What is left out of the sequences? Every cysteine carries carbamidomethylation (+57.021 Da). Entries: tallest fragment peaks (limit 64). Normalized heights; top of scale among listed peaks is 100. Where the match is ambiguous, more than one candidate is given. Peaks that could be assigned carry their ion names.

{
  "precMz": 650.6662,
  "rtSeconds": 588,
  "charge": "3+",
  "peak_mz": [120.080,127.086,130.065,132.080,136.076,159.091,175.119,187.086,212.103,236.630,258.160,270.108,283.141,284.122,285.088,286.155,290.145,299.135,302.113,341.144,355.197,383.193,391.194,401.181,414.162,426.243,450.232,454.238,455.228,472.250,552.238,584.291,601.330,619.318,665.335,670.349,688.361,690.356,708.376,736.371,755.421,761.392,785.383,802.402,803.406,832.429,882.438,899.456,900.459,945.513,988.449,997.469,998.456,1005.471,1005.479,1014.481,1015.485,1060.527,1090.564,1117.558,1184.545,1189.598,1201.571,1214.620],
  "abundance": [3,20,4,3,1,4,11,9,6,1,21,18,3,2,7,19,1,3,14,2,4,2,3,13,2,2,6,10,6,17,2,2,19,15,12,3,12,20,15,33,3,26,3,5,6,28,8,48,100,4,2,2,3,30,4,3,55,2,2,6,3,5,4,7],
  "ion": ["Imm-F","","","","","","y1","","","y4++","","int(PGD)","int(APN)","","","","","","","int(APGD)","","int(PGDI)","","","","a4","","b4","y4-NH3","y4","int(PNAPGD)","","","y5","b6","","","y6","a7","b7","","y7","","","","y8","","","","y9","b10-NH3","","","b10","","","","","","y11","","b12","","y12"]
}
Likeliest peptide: REPAPNAPGDIAAAFPAER (0.99)
PTMs: none | Formula: C85H132N26O27 | Monoisotopic mass: 1948.9755 Da | Precursor error: +0.6 ppm | Share of listed intensity explained: 40% | Bond coverage: 11 of 18 | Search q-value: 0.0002 | Neutral mass: 1948.977 Da | Residues whose order the peaks leave open: R1-A4, P5-N6, G9-D10, P16-E18

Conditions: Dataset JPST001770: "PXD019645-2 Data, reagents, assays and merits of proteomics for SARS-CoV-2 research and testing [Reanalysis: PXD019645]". Digestion enzyme: trypsin. The data come from Orbitrap Fusion Lumos.